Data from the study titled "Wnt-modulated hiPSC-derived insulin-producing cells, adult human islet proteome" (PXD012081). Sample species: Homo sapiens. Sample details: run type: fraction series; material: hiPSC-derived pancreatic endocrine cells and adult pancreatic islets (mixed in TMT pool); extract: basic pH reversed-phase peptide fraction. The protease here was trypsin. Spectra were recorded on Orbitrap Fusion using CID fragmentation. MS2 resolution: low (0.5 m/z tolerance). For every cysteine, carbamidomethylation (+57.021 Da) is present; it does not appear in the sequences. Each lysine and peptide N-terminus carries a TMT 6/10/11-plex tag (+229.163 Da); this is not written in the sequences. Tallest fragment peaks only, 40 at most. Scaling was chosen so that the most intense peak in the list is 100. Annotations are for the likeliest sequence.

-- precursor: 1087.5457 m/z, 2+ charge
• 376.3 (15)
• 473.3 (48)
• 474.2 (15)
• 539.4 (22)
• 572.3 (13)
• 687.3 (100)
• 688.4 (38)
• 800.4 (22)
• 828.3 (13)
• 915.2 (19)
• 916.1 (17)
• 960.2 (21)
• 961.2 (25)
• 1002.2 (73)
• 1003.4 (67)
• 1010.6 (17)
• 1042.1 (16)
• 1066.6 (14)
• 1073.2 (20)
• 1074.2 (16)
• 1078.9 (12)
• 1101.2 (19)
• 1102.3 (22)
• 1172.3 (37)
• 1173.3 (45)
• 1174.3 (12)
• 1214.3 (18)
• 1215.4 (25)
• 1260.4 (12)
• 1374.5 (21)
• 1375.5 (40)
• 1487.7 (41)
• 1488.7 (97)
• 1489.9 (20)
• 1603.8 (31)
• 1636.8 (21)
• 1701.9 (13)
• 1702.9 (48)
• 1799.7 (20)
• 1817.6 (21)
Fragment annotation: y1 (376.3), b2 (473.3), b2 13C (474.2), y2 (539.4), b3 (572.3), b4 (687.3), b4 13C (688.4), b5 (800.4), y4 (828.3), y5 (915.2), b6 (960.2), y6 (1002.2), y7 (1101.2), b8 (1172.3), y8 (1214.3), y9 (1374.5), y10 (1487.7), b11-18 (1488.7), b11-18 13C (1489.9), y12 (1701.9), y13-17 (1799.7)
Candidate peptides:
- QDVDLCLVSSCEYK (confidence 99%)
Modified residues: only the fixed ones; Precursor mass error: -1.5 ppm; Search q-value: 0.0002; Source protein: Microtubule-associated protein 1B (MAP1B, P46821); Precursor neutral mass: 2173.077 Da; Residues the ladder does not order: Q1-D2, C11-E12